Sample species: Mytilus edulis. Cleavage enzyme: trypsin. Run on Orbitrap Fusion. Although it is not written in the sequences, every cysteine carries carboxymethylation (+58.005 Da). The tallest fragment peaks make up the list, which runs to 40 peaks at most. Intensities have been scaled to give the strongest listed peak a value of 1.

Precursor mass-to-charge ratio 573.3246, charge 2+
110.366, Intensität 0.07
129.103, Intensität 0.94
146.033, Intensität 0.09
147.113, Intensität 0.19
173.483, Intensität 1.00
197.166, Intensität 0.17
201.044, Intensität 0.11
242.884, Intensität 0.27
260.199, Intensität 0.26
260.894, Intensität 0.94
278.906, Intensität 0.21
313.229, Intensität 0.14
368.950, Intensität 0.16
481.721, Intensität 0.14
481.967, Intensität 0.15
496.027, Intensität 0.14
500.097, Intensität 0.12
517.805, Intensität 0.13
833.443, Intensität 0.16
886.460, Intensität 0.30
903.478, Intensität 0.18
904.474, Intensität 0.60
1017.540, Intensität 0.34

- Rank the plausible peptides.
  KLASELEN[Deamidated]LK
Certainty: 95%

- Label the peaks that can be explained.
  129.103 → y1-H2O
147.113 → y1
260.199 → y2
313.229 → b3
833.443 → y7
886.460 → b8
904.474 → y8
1017.540 → y9